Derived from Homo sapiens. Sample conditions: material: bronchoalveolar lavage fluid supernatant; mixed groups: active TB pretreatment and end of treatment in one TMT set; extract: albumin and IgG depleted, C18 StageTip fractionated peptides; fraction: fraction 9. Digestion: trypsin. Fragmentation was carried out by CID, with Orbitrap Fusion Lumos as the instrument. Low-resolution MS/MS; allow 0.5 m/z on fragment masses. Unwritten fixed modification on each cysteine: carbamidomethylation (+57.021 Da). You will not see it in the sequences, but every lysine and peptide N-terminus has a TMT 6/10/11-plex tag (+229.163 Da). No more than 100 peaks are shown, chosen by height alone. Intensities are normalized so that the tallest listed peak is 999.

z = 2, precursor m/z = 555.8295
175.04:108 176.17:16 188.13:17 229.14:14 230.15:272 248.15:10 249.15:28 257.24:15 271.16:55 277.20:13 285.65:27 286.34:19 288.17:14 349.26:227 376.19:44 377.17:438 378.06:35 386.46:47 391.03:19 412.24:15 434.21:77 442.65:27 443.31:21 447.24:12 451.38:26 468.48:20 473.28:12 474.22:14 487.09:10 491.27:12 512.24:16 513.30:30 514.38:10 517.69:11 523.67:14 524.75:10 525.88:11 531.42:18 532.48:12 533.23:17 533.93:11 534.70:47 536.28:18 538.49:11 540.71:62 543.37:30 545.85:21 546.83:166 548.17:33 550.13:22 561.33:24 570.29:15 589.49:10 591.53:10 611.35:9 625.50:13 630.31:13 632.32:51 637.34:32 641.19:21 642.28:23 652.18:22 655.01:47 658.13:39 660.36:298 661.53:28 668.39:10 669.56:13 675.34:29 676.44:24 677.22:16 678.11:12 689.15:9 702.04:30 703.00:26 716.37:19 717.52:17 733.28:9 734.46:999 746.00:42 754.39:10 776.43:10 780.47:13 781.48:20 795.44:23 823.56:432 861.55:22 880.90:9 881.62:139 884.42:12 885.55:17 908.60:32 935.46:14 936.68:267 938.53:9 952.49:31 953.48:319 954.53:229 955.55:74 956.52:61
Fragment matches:
175.04 → y1
451.38 → y3
637.34 → y5
734.46 → y6
377.17 → b1
561.33 → b3
660.36 → b4
823.56 → b5
936.68 → b6
271.16 → y2-NH3
434.21 → y3-NH3
543.37 → b3-H2O
642.28 → b4-H2O
349.26 → a1
795.44 → a5
546.83 → precursor-H2O 2+
378.06 → b1 13C
661.53 → b4 13C
Match: FPSVYLR 99%
PTMs: only the fixed ones
Chemical formula: C51[13C]4H84N11[15N]O12
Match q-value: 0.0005
Protein's organism: Homo sapiens
Measured neutral mass: 1109.644 Da
Residues the ladder does not order: none